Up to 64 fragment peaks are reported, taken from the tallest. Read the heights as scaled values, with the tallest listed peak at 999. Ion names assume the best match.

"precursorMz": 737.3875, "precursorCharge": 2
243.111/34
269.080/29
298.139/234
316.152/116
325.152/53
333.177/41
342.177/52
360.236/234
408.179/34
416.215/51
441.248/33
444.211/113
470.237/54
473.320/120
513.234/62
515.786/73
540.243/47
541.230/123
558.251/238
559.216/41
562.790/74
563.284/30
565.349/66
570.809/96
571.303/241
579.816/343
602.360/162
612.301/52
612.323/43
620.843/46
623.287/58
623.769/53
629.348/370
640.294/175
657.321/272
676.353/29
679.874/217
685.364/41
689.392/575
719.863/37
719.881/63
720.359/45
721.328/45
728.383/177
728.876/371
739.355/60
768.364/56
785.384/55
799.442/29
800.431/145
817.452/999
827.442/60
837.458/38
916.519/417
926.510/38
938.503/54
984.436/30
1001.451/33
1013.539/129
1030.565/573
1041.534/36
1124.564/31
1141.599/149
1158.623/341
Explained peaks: 243.111 -> internal QN; 298.139 -> b3-H2O+; 316.152 -> b3+; 342.177 -> internal VQN; 360.236 -> y3+; 416.215 -> a4+; 444.211 -> b4+; 473.320 -> y4+; 515.786 -> y9++; 540.243 -> b5-H2O+; 541.230 -> b5-NH3+; 558.251 -> b5+; 570.809 -> y10-H2O++; 571.303 -> y10-NH3++; 579.816 -> y10++; 629.348 -> y11++; 679.874 -> y12++; 728.383 -> precursor-H2O++; 728.876 -> precursor-NH3++; 916.519 -> y8+; 984.436 -> b9-NH3+; 1001.451 -> b9+; 1013.539 -> y9-NH3+; 1030.565 -> y9+; 1141.599 -> y10-NH3+; 1158.623 -> y10+
ID: DTVQNIQSDIGKR
Reliability: very high, 99%
Molecular formula: C60H104N20O23
Precursor mass error: +1.4 ppm
Matched intensity: 56%
Cleavages seen: 7 of 12
Order not fixed by the main ion series: I6-D9, G11-R13

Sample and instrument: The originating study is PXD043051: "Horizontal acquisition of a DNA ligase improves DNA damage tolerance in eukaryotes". The sample comes from Adineta vaga. Sample conditions: material: whole animal soluble protein extract. Protease for the digest: trypsin. Instrument for these spectra: timsTOF Pro.